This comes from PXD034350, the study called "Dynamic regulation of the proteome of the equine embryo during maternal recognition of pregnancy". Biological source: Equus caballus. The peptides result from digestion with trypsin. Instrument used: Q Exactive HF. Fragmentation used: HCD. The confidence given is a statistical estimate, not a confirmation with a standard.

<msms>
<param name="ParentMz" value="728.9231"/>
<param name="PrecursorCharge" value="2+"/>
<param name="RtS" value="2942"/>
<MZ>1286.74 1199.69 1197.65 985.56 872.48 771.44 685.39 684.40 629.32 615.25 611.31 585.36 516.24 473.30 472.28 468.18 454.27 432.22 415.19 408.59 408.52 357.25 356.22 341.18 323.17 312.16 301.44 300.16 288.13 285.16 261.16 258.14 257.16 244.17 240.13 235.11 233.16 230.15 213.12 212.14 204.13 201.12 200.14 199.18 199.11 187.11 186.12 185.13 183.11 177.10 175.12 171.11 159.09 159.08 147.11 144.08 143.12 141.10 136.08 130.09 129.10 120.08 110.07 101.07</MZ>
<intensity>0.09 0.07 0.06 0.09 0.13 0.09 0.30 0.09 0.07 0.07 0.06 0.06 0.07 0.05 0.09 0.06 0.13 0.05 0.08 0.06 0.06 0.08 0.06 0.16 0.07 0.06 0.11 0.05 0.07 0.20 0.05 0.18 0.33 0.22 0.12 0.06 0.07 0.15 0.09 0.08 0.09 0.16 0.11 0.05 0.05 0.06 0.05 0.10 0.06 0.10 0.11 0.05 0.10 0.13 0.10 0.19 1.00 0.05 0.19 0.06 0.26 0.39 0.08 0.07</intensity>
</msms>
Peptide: (cam)-ISTLLTWLDLPK - highly likely
Mods: carbamidomethylation on the N-terminus
Chemical formula: C69H113N15O19
Theoretical neutral mass: 1455.8337 Da
Precursor error: -1.4 ppm
Intensity explained: 43%
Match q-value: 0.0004
Source protein: Ectonucleotide pyrophosphatase/phosphodiesterase family member 3 (ENPP3, F7CLE3)
Taxon: Equus caballus
Measured neutral mass: 1455.832 Da
Residues the ladder does not order: T3-L4
Labelled peaks: 147.11 y1 +K, 244.17 y2 +P, 357.25 y3 +L, 771.44 y6 +WLD, 1199.69 y10, 1286.74 y11 +S, 171.11 b1 +(cam)-I, 258.14 b2 +S, 472.28 b4 +TL, 585.36 b5 +L, 872.48 b7 +TW, 985.56 b8 +L, 129.10 y1-H2O, 130.09 y1-NH3, 240.13 b2-H2O, 341.18 b3-H2O, 454.27 b4-H2O, 143.12 a1, 230.15 a2, 415.19 int. WLD, 159.09 Imm-W